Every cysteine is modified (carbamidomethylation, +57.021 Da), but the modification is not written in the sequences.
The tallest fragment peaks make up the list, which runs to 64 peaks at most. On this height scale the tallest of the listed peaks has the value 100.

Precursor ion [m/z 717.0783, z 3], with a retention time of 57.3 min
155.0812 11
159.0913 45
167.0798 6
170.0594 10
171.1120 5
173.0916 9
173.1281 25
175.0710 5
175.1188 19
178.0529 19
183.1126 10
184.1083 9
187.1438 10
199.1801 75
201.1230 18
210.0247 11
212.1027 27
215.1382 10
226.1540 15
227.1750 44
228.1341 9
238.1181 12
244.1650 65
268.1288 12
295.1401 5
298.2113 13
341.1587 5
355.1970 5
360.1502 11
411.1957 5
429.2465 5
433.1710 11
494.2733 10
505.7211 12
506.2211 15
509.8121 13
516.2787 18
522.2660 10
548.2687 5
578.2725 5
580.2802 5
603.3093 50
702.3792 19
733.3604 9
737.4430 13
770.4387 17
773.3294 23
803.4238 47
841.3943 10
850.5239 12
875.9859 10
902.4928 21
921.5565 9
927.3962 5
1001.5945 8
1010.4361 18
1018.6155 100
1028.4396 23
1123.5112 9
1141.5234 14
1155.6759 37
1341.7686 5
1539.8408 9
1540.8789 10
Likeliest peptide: LIATPNPTSVHPALGAHLIAR (prob. 0.99)
Monoisotopic mass: 2148.2168 Da
Explained intensity: 35%
Cleavages seen: 11 of 20
Source protein: RNA-binding protein with multiple splicing 2 (Rbpms2, Q8VC52)
Residues: 111-131
Taxon: Mus musculus
Observed mass: 2148.213 Da
Marked peaks:
ion	m/z
y1	175.12
y7	737.44
y8	850.52
y9	921.56
y10	1018.62
y10++	509.81
y11	1155.68
y13	1341.77
y15++	770.44
y17++	875.99
b2	227.18
b3	298.21
y10-NH3	1001.59
a2	199.18
internal PTSVH	522.27

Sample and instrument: organism=Mus musculus. Protease: trypsin. Tandem mass spectra were obtained on Q Exactive HF by means of HCD fragmentation.